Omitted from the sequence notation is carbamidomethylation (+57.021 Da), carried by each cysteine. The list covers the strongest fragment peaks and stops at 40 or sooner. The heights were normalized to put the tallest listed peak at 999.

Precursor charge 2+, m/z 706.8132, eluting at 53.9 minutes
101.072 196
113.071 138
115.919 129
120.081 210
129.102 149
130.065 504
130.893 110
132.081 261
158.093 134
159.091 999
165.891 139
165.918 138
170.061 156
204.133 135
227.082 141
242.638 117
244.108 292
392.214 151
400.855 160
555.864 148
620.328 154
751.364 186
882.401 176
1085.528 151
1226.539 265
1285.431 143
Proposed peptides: {"WGADTMMDLSTGK": "99%"}
Chemical formula: C59H93N15O21S2
Bonds covered: 7 of 12
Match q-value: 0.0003
Taxon: Bacillus amyloliquefaciens
Neutral mass: 1411.612 Da
Stretches of unproven order: A3-T5, D8-L9, S10-T11, G12-K13
Matched peaks: 129.10 y1-H2O | 159.09 immonium W | 204.13 y2 | 244.11 b2 | 392.21 y4 | 620.33 y6 | 751.36 y7 | 882.40 y8 | 1226.54 y12

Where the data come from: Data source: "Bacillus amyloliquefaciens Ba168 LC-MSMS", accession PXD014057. The specimen is from Bacillus amyloliquefaciens. Culture supernatant proteins precipitated with ammonium sulfate, FASP digestion with trypsin, C18 desalting; nanoLC-MS/MS on C18 (60 min gradient) with Q Exactive, positive mode, data-dependent top10 HCD. For digestion, trypsin was used. These spectra were measured on Q Exactive.